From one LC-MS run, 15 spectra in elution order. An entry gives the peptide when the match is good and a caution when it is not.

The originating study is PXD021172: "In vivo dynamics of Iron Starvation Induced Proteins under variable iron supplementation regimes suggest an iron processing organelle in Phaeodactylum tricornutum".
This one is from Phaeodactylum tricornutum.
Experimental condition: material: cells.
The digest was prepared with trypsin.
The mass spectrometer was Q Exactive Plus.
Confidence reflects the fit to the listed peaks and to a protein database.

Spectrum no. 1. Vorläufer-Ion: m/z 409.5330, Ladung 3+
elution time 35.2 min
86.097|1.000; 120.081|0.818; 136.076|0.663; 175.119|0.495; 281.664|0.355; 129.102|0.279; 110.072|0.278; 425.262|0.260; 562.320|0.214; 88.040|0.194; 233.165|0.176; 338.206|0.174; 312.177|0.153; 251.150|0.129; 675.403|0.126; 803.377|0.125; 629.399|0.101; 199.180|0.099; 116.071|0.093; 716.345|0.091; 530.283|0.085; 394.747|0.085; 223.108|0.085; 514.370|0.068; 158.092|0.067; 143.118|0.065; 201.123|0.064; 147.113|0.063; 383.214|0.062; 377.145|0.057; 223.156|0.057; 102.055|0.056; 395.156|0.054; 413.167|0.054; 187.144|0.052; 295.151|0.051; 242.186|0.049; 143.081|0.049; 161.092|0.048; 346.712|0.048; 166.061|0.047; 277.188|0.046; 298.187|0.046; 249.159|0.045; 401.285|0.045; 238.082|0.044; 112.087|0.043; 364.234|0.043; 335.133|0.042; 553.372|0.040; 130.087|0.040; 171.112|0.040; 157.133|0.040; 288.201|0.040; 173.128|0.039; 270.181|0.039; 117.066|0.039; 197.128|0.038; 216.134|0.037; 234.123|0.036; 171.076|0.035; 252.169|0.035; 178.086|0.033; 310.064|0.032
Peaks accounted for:
imm(L/I) 86.097
imm(E) 102.055
imm(H) 110.072
imm(R-17) 112.087
imm(F) 120.081
imm(Y) 136.076
y1-17 158.092
y1 175.119
a2 233.165
y2-17 295.151
y2 312.177
y3 383.214
y4 530.283
y6 716.345
y7 803.377
Best hit: FLYSGEFAHR
Estimated confidence: good
Protein match: Protein HID1 (PTTT1_LOCUS30260, A0A8J9SBW7)

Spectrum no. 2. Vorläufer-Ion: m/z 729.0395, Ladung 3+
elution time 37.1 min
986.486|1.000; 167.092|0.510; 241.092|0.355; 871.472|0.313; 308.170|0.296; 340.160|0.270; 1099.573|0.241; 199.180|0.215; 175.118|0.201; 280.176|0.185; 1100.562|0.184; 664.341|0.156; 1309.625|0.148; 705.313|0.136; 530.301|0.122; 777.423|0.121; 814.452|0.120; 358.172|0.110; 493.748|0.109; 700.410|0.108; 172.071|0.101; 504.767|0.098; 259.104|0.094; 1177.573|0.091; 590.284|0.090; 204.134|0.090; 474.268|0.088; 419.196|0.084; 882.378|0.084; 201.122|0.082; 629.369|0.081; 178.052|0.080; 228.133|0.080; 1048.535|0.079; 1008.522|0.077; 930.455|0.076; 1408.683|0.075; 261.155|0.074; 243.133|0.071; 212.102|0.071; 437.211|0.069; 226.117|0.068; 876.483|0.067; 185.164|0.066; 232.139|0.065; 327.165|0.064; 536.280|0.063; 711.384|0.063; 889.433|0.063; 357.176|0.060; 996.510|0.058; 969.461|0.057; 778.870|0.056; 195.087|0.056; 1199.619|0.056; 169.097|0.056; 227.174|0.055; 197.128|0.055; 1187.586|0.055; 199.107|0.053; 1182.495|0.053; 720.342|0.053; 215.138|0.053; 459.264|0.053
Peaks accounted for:
a1 167.092
internal-GN 172.071
y1 175.118
internal-HG 195.087
internal-LE-28 215.138
internal-VQ 228.133
y2 232.139
internal-LE 243.133
a2 280.176
b2 308.170
internal-EVQ 357.176
b3-18 419.196
b3 437.211
y4 459.264
y10^2 504.767
y5 530.301
b4 536.280
y6 629.369
b5 664.341
y7 700.410
b6 777.423
b14^2 778.870
y8 814.452
y9 871.472
b7 876.483
y10 1008.522
b9 1048.535
b10 1177.573
y13 1309.625
y14 1408.683
Best hit: H[Carbamidomethyl]LEVQIVGDEHGNAVALNGR
Estimated confidence: tentative
Other contenders: [Carbamidomethyl]-HLEVQIVGDEHGNAVALNGR (speculative)
Protein match: Acetyl-coa carboxylase (ACC1, B7G7S4)

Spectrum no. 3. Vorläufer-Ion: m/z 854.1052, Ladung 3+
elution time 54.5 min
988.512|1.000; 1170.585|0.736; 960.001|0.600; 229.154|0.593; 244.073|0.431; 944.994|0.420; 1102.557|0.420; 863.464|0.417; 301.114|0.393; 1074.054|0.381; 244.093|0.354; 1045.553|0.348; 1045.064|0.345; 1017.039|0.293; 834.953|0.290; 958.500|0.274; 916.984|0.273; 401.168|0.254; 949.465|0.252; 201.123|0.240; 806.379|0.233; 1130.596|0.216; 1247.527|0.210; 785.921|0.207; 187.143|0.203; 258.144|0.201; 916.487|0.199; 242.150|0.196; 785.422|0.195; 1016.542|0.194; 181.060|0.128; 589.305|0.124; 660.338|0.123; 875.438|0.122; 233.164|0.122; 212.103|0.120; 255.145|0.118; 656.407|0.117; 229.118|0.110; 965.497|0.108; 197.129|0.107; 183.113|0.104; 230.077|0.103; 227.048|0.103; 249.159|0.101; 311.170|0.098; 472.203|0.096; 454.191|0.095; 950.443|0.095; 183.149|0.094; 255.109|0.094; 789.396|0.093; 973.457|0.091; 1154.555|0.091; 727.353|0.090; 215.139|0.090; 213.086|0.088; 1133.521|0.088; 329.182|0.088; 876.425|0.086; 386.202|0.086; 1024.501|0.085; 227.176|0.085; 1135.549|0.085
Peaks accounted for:
internal-VAA 242.150
b3 244.093
y2-17 255.145
internal-VAAS 329.182
internal-GDLD 401.168
b5-18 454.191
b5 472.203
y6 656.407
y15^2 785.422
y15^2 isotope 785.921
y16^2 834.953
y17^2 863.464
y18^2 944.994
b10-18 973.457
y19^2 988.512
y9 1016.542
y20^2 1045.064
y21^2 1102.557
Best hit: AGDLDISYGVAASARPTSD[Carbamidomethyl]LASLPR
Estimated confidence: speculative

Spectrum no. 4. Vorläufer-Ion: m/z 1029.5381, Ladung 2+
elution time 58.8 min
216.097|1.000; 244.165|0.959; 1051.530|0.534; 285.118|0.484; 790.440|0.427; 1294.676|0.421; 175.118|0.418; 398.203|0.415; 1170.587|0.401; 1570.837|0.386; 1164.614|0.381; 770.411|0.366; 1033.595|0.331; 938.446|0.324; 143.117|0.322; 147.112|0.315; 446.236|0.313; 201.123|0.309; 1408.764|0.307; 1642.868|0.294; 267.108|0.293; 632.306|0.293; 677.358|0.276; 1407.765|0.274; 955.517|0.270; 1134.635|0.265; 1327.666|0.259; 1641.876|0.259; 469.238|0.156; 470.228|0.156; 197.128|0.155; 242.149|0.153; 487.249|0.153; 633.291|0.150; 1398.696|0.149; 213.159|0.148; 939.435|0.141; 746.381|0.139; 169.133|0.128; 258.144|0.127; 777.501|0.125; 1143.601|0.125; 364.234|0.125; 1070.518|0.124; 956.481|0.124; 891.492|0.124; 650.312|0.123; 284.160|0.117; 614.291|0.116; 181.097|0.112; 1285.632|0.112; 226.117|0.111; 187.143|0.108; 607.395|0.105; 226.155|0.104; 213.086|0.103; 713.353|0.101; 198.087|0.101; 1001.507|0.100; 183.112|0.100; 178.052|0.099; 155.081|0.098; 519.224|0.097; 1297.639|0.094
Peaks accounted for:
y1 147.112
internal-SL-18 183.112
b2-18 198.087
internal-SL 201.123
b2 216.097
y2-18 226.155
y2 244.165
b3-18 285.118
internal-LHL 364.234
b4-18 398.203
b5-18 469.238
b5-17 470.228
b5 487.249
y5 607.395
b6-18 632.306
b6-17 633.291
b6 650.312
internal-PTDLHL 677.358
b7-17 746.381
y9 1033.595
y10 1134.635
y11 1294.676
y12 1407.765
y12 isotope 1408.764
y13 1570.837
y14 1641.876
y14 isotope 1642.868
Best hit: NTSLAYLC[Carbamidomethyl]TPTDLHLIPK as its M+1 isotope
Estimated confidence: firm
Protein match: very-long-chain (3R)-3-hydroxyacyl-CoA dehydratase (PHATRDRAFT_44831, B7FVT1)

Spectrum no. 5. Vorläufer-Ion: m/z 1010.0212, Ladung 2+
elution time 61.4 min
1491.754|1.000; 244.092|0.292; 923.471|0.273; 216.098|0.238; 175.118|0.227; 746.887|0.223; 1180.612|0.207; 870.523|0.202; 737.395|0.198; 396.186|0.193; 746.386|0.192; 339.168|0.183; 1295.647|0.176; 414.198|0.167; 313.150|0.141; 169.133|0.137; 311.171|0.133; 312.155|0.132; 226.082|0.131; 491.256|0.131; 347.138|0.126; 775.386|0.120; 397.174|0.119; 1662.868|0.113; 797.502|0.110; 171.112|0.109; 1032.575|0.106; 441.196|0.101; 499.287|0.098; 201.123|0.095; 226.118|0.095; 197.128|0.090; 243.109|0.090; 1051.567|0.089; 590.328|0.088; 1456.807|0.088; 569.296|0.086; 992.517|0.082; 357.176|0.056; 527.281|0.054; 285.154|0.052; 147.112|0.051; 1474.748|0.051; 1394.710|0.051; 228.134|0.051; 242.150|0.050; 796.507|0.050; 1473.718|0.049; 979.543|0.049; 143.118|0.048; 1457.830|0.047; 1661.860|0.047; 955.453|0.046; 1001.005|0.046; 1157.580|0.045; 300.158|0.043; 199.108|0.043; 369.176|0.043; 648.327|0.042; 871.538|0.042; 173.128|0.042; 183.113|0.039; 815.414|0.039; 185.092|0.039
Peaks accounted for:
internal-LG-28 143.118
internal-PV-28 169.133
internal-LG 171.112
y1 175.118
internal-PV 197.128
a2 216.098
b2-18 226.082
internal-NL 228.134
b2 244.092
internal-NLG 285.154
internal-PVD 312.155
b3-18 339.168
b3 357.176
b4-18 396.186
b4-17 397.174
b4 414.198
internal-PVDE 441.196
y5 491.256
a5 499.287
b5 527.281
internal-PVDEK 569.296
y6 590.328
y11^2 648.327
y7 737.395
y13^2 746.386
y13^2 isotope 746.887
y8 923.471
prec-17^2 1001.005
y9 1051.567
y10 1180.612
y11 1295.647
y12 1394.710
y13-17 1474.748
y13 1491.754
y15 1661.860
y15 isotope 1662.868
Best hit: ENLGLPVDEKWFVSAGTR as its M+1 isotope
Estimated confidence: firm
Protein match: Transketolase (PTTT1_LOCUS46362, A0A8J9SVE5)

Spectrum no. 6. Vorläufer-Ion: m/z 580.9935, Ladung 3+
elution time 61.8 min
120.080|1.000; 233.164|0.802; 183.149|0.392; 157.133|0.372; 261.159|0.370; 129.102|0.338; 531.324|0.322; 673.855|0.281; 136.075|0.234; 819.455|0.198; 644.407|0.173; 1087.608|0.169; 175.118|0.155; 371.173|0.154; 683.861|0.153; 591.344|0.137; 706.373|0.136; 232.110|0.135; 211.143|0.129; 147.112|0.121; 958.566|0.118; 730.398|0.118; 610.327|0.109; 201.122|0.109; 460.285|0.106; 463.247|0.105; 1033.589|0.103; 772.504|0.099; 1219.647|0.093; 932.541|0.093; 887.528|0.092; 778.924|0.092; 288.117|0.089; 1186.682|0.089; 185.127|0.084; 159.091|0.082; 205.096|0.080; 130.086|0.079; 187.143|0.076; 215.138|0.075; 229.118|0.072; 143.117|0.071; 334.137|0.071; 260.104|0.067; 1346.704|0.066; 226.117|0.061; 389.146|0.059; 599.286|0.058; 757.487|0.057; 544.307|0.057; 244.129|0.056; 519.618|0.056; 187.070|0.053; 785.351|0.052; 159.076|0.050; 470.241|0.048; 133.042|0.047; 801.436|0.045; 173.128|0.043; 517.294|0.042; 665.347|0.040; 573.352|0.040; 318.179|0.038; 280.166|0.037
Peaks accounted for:
imm(F) 120.080
y1-18 129.102
y1-17 130.086
y1 147.112
internal-GT 159.076
internal-GE 187.070
internal-TL-28 187.143
internal-LD-28 201.122
internal-FG 205.096
internal-TL 215.138
internal-LD 229.118
a2 233.164
internal-DK 244.129
b2 261.159
internal-GET 288.117
internal-IFG 318.179
internal-FGE 334.137
y5 463.247
y10^2 517.294
y6 591.344
y12^2 610.327
y13^2 683.861
y7 706.373
y8-18 801.436
y8 819.455
y9 932.541
y10 1033.589
y12 1219.647
Best hit: LFIFGETLLDKGTGTK as its M+1 isotope
Estimated confidence: firm
Protein match: RanBD1 domain-containing protein (PTTT1_LOCUS1947, A0A8J9T4H2)

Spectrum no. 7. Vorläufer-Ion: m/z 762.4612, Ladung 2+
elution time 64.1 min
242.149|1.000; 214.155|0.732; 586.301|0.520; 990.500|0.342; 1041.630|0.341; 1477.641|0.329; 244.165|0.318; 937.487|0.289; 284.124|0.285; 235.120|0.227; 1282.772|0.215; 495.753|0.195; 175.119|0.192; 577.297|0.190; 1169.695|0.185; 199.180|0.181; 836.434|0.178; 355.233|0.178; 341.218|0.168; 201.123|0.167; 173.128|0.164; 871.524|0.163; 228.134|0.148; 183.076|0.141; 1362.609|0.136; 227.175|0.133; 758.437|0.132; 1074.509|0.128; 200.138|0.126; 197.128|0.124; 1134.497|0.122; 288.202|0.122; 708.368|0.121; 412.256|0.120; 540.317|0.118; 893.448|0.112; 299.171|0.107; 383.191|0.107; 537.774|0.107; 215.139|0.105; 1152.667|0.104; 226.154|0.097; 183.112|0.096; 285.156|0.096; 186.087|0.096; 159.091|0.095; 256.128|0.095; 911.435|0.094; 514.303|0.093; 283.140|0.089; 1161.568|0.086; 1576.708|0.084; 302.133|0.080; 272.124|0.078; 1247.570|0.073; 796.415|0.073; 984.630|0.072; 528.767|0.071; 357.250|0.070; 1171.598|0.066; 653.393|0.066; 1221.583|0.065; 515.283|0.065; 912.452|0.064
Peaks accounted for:
a2 214.155
y2-18 226.154
b2 242.149
y2 244.165
internal-IQG 299.171
b3 355.233
y3 357.250
internal-IQGL 412.256
b5 540.317
b6 653.393
y7 758.437
y8 871.524
y10 1041.630
y11-17 1152.667
y11 1169.695
y12 1282.772
Best hit: [Carbamidomethyl]-LAIQGLLTQTALPK
Estimated confidence: fair

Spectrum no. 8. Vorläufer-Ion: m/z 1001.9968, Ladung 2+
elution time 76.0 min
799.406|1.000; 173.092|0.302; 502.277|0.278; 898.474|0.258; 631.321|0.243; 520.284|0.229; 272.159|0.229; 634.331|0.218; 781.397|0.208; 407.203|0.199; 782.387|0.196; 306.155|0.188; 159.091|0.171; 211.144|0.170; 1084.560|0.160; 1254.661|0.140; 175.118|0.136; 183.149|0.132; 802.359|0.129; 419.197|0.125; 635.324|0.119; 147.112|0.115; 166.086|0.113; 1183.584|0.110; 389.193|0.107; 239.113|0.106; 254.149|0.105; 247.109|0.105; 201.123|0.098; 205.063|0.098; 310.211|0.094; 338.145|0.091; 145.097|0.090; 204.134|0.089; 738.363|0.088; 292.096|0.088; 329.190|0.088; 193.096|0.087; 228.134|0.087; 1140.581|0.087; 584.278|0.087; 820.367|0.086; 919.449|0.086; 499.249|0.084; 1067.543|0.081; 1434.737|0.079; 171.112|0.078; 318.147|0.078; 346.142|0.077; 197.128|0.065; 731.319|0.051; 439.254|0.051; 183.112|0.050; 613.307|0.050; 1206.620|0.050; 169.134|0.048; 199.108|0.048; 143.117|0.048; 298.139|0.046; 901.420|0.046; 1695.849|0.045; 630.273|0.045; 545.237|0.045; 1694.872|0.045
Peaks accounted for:
internal-AV-28 143.117
a2 145.097
imm(W) 159.091
y1 166.086
internal-VP-28 169.134
internal-AV 171.112
b2 173.092
internal-VP 197.128
internal-M[Oxidation]G 205.063
internal-IN 228.134
internal-HT 239.113
internal-VM[Oxidation] 247.109
b3-18 254.149
b3 272.159
internal-M[Oxidation]GS 292.096
internal-PAH 306.155
internal-AVM[Oxidation] 318.147
internal-PAHT 407.203
b4 419.197
b6-64 499.249
internal-PAHTI 520.284
b6-18 545.237
y5-18 613.307
y5 631.321
internal-PAHTIN 634.331
b7-18 731.319
y7-18 781.397
y7-17 782.387
y7 799.406
b8-18 802.359
b8 820.367
y8 898.474
b9-18 901.420
b9 919.449
y9-17 1067.543
y9 1084.560
b11-64 1140.581
y11 1254.661
Best hit: TAVM[Oxidation]GSWAVWVPAHTINF
Estimated confidence: firm
Protein match: Mpv17-like protein 2 (PTTT1_LOCUS23503, A0A8J9X502)
Specificity: one end was not made by the enzyme

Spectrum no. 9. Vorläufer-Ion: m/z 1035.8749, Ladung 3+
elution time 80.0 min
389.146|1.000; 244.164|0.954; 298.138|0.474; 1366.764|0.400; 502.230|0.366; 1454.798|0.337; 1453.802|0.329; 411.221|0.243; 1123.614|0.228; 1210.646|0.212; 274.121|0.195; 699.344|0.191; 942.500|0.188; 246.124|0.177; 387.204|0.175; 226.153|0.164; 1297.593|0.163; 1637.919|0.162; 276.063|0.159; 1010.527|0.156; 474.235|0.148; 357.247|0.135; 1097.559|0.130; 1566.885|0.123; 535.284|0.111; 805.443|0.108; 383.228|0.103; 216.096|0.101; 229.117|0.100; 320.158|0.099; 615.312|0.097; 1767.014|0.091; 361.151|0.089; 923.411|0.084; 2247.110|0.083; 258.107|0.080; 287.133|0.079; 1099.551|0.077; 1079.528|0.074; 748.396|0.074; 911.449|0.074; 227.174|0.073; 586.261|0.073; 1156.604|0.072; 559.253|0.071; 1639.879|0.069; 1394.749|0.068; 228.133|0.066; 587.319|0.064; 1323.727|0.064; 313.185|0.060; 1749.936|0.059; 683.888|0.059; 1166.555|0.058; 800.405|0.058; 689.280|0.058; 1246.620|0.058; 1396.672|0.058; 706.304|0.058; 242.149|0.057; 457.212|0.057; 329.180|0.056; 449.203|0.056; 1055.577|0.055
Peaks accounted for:
y2-18 226.153
internal-LL 227.174
b2 229.117
internal-LQ 242.149
y2 244.164
internal-C[Carbamidomethyl]L-28 246.124
internal-C[Carbamidomethyl]L 274.121
internal-DC[Carbamidomethyl] 276.063
internal-LQA 313.185
internal-SLQ 329.180
y3 357.247
a3 361.151
internal-C[Carbamidomethyl]LL 387.204
b3 389.146
internal-LGDY 449.203
a4 474.235
b4 502.230
a5 587.319
b5 615.312
y12^2 683.888
y7 805.443
y8 942.500
y9 1055.577
y12 1366.764
y13 1453.802
y13 isotope 1454.798
y14 1566.885
y15 1637.919
Best hit: LDC[Carbamidomethyl]LLGDYTSSLQALSPLTIHGEYVIPK as its M+2 isotope
Estimated confidence: good
Protein match: Eukaryotic translation initiation factor 3 subunit L (PHATRDRAFT_1874, B7FV13)

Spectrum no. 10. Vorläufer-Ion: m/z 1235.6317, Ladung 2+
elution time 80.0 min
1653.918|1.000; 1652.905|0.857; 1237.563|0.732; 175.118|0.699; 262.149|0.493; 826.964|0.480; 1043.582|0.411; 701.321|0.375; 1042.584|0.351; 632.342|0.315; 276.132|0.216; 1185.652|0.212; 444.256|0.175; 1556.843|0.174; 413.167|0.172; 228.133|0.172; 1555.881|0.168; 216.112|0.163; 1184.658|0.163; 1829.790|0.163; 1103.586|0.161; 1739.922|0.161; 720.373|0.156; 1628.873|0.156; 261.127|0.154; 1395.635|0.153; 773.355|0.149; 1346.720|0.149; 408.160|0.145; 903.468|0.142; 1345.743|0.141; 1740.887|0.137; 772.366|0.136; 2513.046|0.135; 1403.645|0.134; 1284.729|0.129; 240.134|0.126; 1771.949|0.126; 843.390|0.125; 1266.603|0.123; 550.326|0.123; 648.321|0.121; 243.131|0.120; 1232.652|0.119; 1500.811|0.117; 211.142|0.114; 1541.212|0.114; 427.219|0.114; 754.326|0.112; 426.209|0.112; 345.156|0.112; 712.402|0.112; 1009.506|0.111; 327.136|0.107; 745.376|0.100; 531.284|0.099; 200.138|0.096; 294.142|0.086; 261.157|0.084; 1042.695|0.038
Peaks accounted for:
y1 175.118
a1 216.112
internal-AAP 240.134
y2 262.149
b2 345.156
b3-18 426.209
y6 648.321
b5 701.321
b6 772.366
b7 843.390
y10 1042.584
y10 isotope 1043.582
y12 1184.658
y12 isotope 1185.652
Best hit: [Carbamidomethyl]-WTVQEAAEQSVAAPLIAASLDSR
Estimated confidence: tentative

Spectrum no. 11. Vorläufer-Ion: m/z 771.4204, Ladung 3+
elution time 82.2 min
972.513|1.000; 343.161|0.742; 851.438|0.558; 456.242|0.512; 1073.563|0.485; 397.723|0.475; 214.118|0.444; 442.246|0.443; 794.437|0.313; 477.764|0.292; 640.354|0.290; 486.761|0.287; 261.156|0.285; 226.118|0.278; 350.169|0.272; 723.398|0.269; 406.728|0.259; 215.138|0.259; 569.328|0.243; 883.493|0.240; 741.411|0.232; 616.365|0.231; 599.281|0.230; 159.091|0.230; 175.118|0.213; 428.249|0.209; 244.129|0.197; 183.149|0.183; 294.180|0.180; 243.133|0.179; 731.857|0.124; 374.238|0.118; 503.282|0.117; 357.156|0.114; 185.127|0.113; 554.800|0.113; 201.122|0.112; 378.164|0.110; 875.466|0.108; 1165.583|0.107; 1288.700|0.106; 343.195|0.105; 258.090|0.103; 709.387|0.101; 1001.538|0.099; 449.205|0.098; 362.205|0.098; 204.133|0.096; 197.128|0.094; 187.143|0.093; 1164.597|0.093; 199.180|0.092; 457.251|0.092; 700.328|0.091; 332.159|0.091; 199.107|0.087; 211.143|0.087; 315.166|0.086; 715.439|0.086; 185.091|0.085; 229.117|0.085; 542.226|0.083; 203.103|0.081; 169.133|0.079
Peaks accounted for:
internal-IA 185.127
internal-TL-28 187.143
internal-TL-18 197.128
internal-TP 199.107
y2 204.133
b2 214.118
internal-TL 215.138
internal-EI 243.133
y3-17 244.129
internal-PC[Carbamidomethyl] 258.090
y3 261.156
a3 315.166
b3 343.161
internal-PC[Carbamidomethyl]V 357.156
y4 374.238
a4 428.249
b4 456.242
y9^2 486.761
y5 503.282
b5 569.328
internal-PC[Carbamidomethyl]VLE 599.281
y6 616.365
y7 715.439
b7-18 723.398
b7 741.411
b8-18 794.437
y8 875.466
b9 883.493
y9 972.513
y10 1073.563
Best hit: [Carbamidomethyl]-VGEIIATAAAATLTPC[Carbamidomethyl]VLELGGK
Estimated confidence: fair

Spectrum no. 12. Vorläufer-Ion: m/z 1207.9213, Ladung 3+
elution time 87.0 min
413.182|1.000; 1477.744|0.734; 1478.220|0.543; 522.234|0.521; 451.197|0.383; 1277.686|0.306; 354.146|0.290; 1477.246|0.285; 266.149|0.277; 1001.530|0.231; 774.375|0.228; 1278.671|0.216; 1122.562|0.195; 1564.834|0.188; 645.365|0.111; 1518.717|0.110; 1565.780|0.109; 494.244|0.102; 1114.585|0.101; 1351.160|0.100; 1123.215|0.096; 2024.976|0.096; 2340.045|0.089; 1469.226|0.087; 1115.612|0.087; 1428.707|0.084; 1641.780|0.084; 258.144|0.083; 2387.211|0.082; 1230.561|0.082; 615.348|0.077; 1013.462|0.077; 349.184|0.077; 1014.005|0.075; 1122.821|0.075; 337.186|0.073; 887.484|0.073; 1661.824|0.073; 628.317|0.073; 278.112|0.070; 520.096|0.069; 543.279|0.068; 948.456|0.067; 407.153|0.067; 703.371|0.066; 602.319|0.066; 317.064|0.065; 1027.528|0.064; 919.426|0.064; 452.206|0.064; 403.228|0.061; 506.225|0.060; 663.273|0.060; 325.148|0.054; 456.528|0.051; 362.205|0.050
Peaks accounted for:
internal-GVT 258.144
internal-PPA 266.149
b3 354.146
internal-TFL 362.205
y3 403.228
internal-PPAM[Oxidation] 413.182
b4 451.197
a5 494.244
b5 522.234
internal-PGVTFL 615.348
y5 645.365
y7 887.484
y8 1001.530
y10 1277.686
y26^2 1428.707
y27^2 1477.246
y27^2 isotope 1477.744
y13 1564.834
y14-18 1661.824
y17 2024.976
Best hit: C[Pyro-carbamidomethyl]LPPAM[Oxidation]PGVTFLSGGISEEDSSIYLNEINKIDR
Estimated confidence: speculative
Other contenders: C[Pyro-carbamidomethyl]LPPAMP[Oxidation]GVTFLSGGISEEDSSIYLNEINKIDR (speculative)

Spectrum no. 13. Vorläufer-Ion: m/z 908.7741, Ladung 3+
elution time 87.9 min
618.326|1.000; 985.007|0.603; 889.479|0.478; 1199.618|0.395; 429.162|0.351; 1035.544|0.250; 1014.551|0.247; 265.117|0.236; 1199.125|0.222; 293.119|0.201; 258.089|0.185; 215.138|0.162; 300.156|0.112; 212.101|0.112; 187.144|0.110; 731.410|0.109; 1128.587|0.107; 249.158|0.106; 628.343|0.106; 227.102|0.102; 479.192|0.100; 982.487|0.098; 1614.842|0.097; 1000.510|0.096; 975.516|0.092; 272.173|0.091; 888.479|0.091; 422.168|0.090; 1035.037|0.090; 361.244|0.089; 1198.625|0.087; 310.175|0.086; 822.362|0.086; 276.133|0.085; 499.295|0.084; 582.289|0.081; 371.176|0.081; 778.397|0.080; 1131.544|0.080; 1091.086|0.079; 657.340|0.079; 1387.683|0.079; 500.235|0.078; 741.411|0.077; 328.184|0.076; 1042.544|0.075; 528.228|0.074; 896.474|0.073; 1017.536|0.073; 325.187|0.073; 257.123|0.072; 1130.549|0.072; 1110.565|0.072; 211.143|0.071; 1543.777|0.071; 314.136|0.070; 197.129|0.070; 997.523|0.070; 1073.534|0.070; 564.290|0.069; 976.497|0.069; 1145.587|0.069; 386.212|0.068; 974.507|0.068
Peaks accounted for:
a2 265.117
internal-PES 314.136
y3 361.244
internal-LPC[Carbamidomethyl] 371.176
b3-18 422.168
internal-PESD 429.162
b4-18 479.192
internal-PESDV 528.228
y10-18^2 564.290
y5 618.326
y6 731.410
y8 889.479
y9-17 1000.510
y9 1017.536
y10 1145.587
Best hit: EYFGLPESDVFFFQQGTLPC[Carbamidomethyl]LTK as its M+1 isotope
Estimated confidence: good
Protein match: UDP-N-acetylglucosamine diphosphorylase (PHATRDRAFT_54703, B7G2T1)

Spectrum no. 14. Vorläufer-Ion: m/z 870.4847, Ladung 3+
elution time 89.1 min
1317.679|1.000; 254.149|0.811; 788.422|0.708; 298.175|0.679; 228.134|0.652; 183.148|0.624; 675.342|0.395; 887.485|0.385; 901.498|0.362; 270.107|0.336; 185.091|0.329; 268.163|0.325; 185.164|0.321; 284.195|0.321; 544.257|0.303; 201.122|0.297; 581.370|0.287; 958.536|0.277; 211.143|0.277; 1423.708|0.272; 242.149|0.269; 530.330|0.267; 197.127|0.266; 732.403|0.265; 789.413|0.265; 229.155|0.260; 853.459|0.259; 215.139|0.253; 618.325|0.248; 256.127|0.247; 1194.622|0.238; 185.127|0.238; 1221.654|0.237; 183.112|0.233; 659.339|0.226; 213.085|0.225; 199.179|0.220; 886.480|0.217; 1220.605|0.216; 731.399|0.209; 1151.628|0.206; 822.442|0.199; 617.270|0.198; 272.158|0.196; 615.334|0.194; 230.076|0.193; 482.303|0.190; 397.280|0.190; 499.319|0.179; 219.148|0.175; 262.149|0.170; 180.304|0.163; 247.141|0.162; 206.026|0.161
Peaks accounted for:
internal-SLA-18 254.149
y2 262.149
b3 268.163
internal-SLA 272.158
internal-LAV 284.195
internal-PLS 298.175
internal-LAVL 397.280
b6 581.370
y11^2 659.339
y5 675.342
y6 788.422
y7 887.485
y8 958.536
y10 1220.605
y11 1317.679
Best hit: AVPLSLAVLNISNPDFAVID[Carbamidomethyl]QLSR
Estimated confidence: tentative

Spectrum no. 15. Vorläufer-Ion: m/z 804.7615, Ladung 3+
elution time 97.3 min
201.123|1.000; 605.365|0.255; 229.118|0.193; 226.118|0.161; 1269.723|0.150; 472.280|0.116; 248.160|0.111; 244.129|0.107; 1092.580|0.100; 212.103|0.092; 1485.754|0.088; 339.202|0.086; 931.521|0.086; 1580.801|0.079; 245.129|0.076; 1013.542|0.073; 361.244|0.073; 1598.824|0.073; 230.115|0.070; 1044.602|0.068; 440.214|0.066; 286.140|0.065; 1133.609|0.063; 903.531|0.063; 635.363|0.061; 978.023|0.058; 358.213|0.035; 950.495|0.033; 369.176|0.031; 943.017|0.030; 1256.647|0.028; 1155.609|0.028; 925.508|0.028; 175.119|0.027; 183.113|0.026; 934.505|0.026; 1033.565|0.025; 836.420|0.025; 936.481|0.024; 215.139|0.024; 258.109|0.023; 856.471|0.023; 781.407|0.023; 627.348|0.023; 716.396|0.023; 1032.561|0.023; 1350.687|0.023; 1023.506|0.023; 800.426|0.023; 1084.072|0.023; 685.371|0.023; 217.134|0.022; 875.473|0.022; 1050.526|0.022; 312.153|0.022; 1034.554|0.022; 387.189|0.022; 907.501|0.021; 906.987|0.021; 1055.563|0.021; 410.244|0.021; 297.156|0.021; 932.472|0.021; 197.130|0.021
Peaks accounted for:
internal-TI-18 197.130
a2 201.123
internal-TQ-18 212.103
internal-TI 215.139
internal-PF-28 217.134
internal-QP 226.118
b2 229.118
internal-TQ 230.115
internal-TAA 244.129
internal-PF 245.129
y2 248.160
b3 286.140
internal-LQP 339.202
y6-18^2 358.213
y3 361.244
b4-18 369.176
b4 387.189
b5-18 440.214
y5 605.365
y6-17 716.396
y15^2 856.471
y8 903.531
y16^2 906.987
y18^2 978.023
y19^2 1013.542
y20-17^2 1055.563
y21-17^2 1084.072
y21^2 1092.580
y10 1155.609
y11 1256.647
y13 1485.754
y14 1598.824
Best hit: DIGTAAATILTQTTEGLQPFLTK + a sodium ion in place of a proton (+21.982 Da) (site open)
Estimated confidence: good
Protein match: NmrA-like domain-containing protein (PTTT1_LOCUS7629, A0A8J9S3J2)